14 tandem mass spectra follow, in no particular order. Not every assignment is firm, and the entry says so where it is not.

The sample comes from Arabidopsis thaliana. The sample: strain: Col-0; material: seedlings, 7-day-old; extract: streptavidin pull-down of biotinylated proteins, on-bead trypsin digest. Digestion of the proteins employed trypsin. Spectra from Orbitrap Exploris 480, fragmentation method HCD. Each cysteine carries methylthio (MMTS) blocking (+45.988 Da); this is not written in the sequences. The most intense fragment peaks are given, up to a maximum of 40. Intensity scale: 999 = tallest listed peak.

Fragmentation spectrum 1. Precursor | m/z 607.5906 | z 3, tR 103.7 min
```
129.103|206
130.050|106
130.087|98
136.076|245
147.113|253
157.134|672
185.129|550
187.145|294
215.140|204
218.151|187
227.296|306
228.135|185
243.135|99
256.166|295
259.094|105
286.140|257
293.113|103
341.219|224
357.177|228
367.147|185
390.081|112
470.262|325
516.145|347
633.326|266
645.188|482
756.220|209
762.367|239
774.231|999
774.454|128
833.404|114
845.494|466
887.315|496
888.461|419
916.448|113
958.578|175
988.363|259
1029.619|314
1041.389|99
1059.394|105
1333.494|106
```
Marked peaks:
129.103: y(1)-H2O
130.087: y(1)-NH3
136.076: imm(Y)
147.113: y(1)
157.134: a(2)
185.129: b(2)
187.145: int. TL-CO
215.140: int. TL
218.151: y(2)
228.135: int. AK[Formyl]
243.135: int. LE
259.094: int. EE
286.140: int. K[Formyl]E
293.113: int. EY
341.219: b(3)
357.177: int. AK[Formyl]E
367.147: y(3)
470.262: b(4)
516.145: y(4)
633.326: b(5)
645.188: y(5)
756.220: y(6)-H2O
762.367: b(6)
774.231: y(6)
833.404: b(7)
887.315: y(7)
916.448: b(8)-H2O
988.363: y(8)
1041.389: y(9)-H2O
1059.394: y(9)
1333.494: y(11)-H2O
Best match: LAK[Formyl]EYEATLEECCAK
Confidence in the match: 80%
Next best: [Formyl]-LAKEYEATLEECCAK (5%)
These differ only in where the modification sits.

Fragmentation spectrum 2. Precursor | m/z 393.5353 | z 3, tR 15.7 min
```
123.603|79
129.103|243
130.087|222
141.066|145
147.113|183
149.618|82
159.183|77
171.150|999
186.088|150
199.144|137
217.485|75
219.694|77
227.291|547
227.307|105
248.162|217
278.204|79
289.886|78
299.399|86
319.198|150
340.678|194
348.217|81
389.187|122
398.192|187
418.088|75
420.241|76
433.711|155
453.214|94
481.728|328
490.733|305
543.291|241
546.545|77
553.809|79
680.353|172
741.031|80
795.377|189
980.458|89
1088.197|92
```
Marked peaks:
129.103: y(1)-H2O
130.087: y(1)-NH3
147.113: y(1)
171.150: a(2)
186.088: int. GGA
199.144: b(2)
248.162: y(2)
319.198: y(3)
340.678: y(6)++
389.187: y(7)-H2O++
398.192: y(7)++
433.711: y(8)++
453.214: y(9)-H2O++
481.728: y(10)-H2O++
490.733: y(10)++
543.291: y(5)
680.353: y(6)
795.377: y(7)
980.458: y(10)
Best match: VVGGAN[Deamidated]HSHATK
Confidence in the match: 99%
Matched intensity: 69%
Backbone bonds with an ion: 8 of 11
Order taken from the database: S8-H9

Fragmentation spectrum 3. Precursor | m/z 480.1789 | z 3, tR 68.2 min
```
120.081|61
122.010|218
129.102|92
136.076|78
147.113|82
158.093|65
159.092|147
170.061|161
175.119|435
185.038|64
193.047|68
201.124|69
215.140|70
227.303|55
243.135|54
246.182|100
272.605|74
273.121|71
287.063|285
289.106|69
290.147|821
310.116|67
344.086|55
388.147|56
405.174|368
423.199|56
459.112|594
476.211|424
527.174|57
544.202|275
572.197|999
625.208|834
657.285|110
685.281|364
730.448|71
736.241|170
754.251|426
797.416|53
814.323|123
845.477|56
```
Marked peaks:
122.010: a(1)
158.093: y(1)-NH3
175.119: y(1)
215.140: int. LE-CO
243.135: int. LE
273.121: y(2)-NH3
287.063: b(2)
290.147: y(2)
310.116: int. HGD
344.086: b(3)
388.147: y(3)-NH3
405.174: y(3)
423.199: int. HGDL
459.112: b(4)
476.211: y(4)
544.202: a(5)
572.197: b(5)
625.208: y(5)
657.285: a(6)
685.281: b(6)
736.241: y(6)-H2O
754.251: y(6)
814.323: b(7)
Best match: CHGDLLECADDR
Confidence in the match: 99%
Matched intensity: 84%
Backbone bonds with an ion: 10 of 11
Specificity: one end was not made by the enzyme
Order taken from the database: C1-H2

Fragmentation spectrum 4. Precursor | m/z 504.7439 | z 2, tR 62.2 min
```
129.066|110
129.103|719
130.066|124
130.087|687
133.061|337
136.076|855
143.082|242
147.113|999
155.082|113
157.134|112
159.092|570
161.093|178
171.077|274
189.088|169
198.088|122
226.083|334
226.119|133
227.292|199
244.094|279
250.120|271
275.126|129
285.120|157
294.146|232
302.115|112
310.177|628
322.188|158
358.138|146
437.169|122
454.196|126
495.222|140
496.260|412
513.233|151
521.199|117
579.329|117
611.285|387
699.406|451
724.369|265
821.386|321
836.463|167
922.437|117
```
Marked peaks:
129.103: y(1)-H2O
130.087: y(1)-NH3
136.076: imm(Y)
143.082: a(2)
147.113: y(1)
159.092: imm(W)
171.077: b(2)
285.120: b(3)
302.115: int. DW
310.177: y(2)
495.222: b(5)-H2O
496.260: y(3)
513.233: b(5)
611.285: y(4)
724.369: y(5)
821.386: y(6)-NH3
922.437: y(7)-NH3
Best match: S[Dehydrated]TNLDWYK
Confidence in the match: 60%
Next best: ST[Dehydrated]NLDWYK (30%)
These differ only in where the modification sits.

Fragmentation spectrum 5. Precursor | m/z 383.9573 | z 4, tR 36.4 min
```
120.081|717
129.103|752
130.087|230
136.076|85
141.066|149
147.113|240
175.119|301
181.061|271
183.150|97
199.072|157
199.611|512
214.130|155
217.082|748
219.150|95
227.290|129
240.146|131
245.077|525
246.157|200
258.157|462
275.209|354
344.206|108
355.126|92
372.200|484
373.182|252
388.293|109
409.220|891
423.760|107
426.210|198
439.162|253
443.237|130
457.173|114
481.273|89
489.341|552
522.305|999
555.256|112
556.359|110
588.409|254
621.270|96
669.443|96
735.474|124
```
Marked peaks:
120.081: imm(F)
129.103: y(1)-H2O
130.087: y(1)-NH3
147.113: y(1)
240.146: b(2)-H2O
258.157: b(2)
275.209: y(2)
344.206: a(3)
372.200: b(3)
388.293: y(3)
423.760: y(7)-H2O++
426.210: b(4)-NH3
443.237: b(4)
481.273: y(8)++
489.341: y(4)
555.256: b(5)-NH3
588.409: y(5)
735.474: y(6)
Best match: RTNAEN[Ammonia-loss]EFVTIKK
Confidence in the match: 70%

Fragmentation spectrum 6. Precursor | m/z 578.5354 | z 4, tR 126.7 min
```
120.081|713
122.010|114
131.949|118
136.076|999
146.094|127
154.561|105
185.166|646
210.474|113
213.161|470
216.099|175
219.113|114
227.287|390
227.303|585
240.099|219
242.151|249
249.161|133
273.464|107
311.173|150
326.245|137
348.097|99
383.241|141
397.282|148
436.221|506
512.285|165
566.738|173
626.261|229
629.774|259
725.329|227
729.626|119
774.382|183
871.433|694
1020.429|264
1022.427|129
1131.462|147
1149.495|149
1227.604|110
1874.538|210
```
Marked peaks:
120.081: imm(F)
136.076: imm(Y)
185.166: a(2)
213.161: b(2)
216.099: int. SQ
219.113: int. AF
242.151: int. LQ
326.245: b(3)
383.241: y(3)
397.282: b(4)
436.221: y(7)++
512.285: y(4)
626.261: int. PFDEH
629.774: y(10)-H2O++
725.329: int. PFDEHV
774.382: y(6)
871.433: y(7)
1020.429: y(8)
1131.462: y(9)-NH3
Best match: VLIAFSQYLQQCPFDEHVK
Confidence in the match: 90%
Matched intensity: 67%
Backbone bonds with an ion: 8 of 18
Specificity: one end was not made by the enzyme
Order taken from the database: V1-L2, F5-Q11, F14-D15, H17-K19

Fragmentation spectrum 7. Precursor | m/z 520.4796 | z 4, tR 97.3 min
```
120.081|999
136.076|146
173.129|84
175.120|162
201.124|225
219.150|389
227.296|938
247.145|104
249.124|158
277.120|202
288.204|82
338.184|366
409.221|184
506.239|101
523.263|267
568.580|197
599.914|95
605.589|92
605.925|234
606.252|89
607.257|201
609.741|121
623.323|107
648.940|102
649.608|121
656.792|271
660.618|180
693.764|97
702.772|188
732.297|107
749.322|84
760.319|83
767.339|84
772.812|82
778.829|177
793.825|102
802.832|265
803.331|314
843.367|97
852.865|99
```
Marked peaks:
120.081: imm(F)
136.076: imm(Y)
173.129: int. SL-CO
175.120: y(1)
201.124: int. SL
219.150: a(2)
247.145: b(2)
249.124: int. FE-CO
277.120: int. FE
338.184: y(2)
409.221: y(3)
506.239: y(4)-NH3
523.263: y(4)
609.741: y(10)++
693.764: y(12)-H2O++
702.772: y(12)++
749.322: y(6)-H2O
767.339: y(6)
793.825: y(14)-H2O++
802.832: y(14)++
803.331: y(14)++ 13C
843.367: y(15)-H2O++
Best match: VFEVSLADLQGDEDNAYR and a calcium ion in place of two protons (+37.947 Da), position not fixed by the fragments
Confidence in the match: 90%

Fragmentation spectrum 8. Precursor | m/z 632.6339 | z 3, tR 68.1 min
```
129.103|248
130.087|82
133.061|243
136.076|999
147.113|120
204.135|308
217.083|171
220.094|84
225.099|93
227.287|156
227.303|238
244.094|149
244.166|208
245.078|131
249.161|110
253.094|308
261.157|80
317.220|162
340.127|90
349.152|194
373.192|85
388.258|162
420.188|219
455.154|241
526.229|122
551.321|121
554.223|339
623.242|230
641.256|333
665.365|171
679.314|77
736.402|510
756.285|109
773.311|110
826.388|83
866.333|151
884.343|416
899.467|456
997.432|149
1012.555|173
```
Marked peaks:
129.103: y(1)-H2O
130.087: y(1)-NH3
136.076: imm(Y)
147.113: y(1)
204.135: y(2)
225.099: a(2)
244.094: int. N[Deamidated]Q
253.094: b(2)
317.220: y(3)
340.127: b(3)
349.152: int. YAN
388.258: y(4)
420.188: int. ANYA
455.154: b(4)
526.229: a(5)
551.321: y(5)
554.223: b(5)
623.242: b(6)-H2O
641.256: b(6)
665.365: y(6)
736.402: y(7)
756.285: b(7)
866.333: b(8)-H2O
884.343: b(8)
899.467: y(8)
997.432: b(9)
1012.555: y(9)
Best match: DHSDVSN[Deamidated]QLYANYAIGK
Confidence in the match: 85%
Matched intensity: 79%
Backbone bonds with an ion: 15 of 16
Order taken from the database: D1-H2

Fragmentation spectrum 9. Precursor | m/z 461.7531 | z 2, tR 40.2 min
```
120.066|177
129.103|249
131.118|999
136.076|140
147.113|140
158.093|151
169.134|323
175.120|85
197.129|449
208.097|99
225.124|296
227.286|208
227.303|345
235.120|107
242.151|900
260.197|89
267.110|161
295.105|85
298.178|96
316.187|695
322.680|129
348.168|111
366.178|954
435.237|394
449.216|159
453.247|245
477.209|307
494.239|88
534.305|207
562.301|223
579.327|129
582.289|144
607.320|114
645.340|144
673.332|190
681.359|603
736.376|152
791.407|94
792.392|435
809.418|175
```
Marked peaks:
120.066: y(1)
169.134: int. PV-CO
197.129: int. PV
225.124: b(2)-NH3
235.120: int. HP
242.151: b(2)
267.110: int. EH
298.178: y(3)-H2O
316.187: y(3)
348.168: int. VEH-H2O
366.178: int. VEH
435.237: y(4)-H2O
453.247: y(4)
494.239: int. QVEH
579.327: a(5)
582.289: y(5)
607.320: b(5)
681.359: y(6)
791.407: y(7)-H2O
792.392: y(7)-NH3
809.418: y(7)
Best match: LQVEHPVT
Confidence in the match: 50%
Next best: IQVEHPVT (50%)
These differ only by I and L, which have the same mass.

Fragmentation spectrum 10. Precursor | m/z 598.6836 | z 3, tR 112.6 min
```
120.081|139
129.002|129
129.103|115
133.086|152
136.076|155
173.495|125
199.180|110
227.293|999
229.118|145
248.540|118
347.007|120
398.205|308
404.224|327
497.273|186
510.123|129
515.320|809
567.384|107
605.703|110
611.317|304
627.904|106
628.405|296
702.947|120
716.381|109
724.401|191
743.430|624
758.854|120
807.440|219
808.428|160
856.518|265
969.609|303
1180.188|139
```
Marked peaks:
129.103: y(1)-H2O
229.118: int. ID
398.205: b(4)
497.273: b(5)
515.320: y(5)
611.317: b(6)
628.405: y(6)
724.401: b(7)
743.430: y(7)
807.440: b(8)-H2O
808.428: b(8)-NH3
856.518: y(8)
969.609: y(9)
Best match: SPNVVNLTLIDLPGLTK
Confidence in the match: 99%
Matched intensity: 54%
Backbone bonds with an ion: 9 of 16
Specificity: one end was not made by the enzyme
Order taken from the database: S1-V4, P13-K17

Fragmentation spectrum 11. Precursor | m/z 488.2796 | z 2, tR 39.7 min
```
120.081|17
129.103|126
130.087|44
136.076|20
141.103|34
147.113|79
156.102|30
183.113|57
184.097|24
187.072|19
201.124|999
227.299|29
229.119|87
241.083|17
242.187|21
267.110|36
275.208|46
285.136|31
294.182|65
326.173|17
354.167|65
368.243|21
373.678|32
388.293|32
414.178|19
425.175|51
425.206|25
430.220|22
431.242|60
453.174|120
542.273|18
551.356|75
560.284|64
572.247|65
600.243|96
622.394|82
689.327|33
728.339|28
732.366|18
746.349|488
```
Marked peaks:
129.103: y(1)-H2O
130.087: y(1)-NH3
136.076: imm(Y)
147.113: y(1)
241.083: b(2)
275.208: y(2)
326.173: a(3)
354.167: b(3)
368.243: y(6)++
388.293: y(3)
425.206: b(4)
551.356: y(4)
622.394: y(5)
Best match: EE[Dehydrated]LAYLKK
Confidence in the match: 45%
Next best: E[Dehydrated]ELAYLKK (45%)
These differ only in where the modification sits.

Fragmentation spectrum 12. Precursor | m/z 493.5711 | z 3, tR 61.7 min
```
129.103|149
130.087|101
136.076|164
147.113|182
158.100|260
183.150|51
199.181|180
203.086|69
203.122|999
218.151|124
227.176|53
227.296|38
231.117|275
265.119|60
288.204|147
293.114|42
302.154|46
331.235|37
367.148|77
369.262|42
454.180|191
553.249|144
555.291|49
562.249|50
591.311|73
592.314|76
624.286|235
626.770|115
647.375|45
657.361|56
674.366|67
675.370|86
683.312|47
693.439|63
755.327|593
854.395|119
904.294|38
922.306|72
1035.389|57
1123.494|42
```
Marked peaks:
129.103: y(1)-H2O
130.087: y(1)-NH3
147.113: y(1)
199.181: a(2)
218.151: y(2)
227.176: b(2)
331.235: y(3)
553.249: y(10)-H2O++
562.249: y(10)++
626.770: y(11)++
683.312: y(12)++
1123.494: y(10)
Best match: LLECADDRADLAK
Confidence in the match: 99%
Matched intensity: 23%
Backbone bonds with an ion: 6 of 12
Specificity: one end was not made by the enzyme
Order taken from the database: C4-D10

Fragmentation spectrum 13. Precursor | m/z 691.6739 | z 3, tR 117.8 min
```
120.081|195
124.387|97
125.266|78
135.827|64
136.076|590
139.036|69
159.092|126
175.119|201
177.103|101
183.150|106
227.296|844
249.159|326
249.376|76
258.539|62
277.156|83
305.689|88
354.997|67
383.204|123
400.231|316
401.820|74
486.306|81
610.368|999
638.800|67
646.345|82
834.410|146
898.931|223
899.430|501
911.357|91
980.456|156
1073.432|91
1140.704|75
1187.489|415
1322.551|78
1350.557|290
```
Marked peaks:
136.076: imm(Y)
175.119: y(1)
249.159: a(2)
277.156: b(2)
305.689: y(5)++
383.204: y(3)-NH3
400.231: y(3)
610.368: y(5)
834.410: y(14)++
898.931: y(15)++
980.456: y(16)++
1187.489: b(10)
1350.557: b(11)
Best match: IYELMDAVDDYIPIPQR plus a sodium ion in place of a proton (+21.982 Da), site not determined
Confidence in the match: 90%

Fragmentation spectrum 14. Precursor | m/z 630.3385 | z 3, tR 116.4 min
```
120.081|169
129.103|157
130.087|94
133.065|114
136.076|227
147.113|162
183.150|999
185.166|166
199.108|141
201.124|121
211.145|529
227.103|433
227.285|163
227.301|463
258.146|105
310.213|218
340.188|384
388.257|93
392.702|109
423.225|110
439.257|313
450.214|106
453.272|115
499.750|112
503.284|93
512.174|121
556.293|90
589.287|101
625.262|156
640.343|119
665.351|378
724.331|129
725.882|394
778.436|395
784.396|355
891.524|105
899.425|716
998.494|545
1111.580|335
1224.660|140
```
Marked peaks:
129.103: y(1)-H2O
130.087: y(1)-NH3
147.113: y(1)
183.150: a(2)
199.108: int. EP-CO
211.145: b(2)
227.103: int. EP
258.146: y(2)-NH3
310.213: b(3)
340.188: int. PEI
388.257: y(3)
392.702: y(7)++
439.257: b(4)
450.214: y(8)++
453.272: int. PEIL
499.750: y(9)++
503.284: y(4)
556.293: y(10)++
640.343: y(5)
665.351: b(6)
725.882: y(13)++
778.436: b(7)
784.396: y(7)
891.524: b(8)
899.425: y(8)
998.494: y(9)
1111.580: y(10)
1224.660: y(11)
Best match: PIVEPEILVDGSHDIQK
Confidence in the match: 99%
Matched intensity: 79%
Backbone bonds with an ion: 12 of 16
Specificity: one end was not made by the enzyme
Order taken from the database: P1-I2, P5-E6, G11-S12, I15-Q16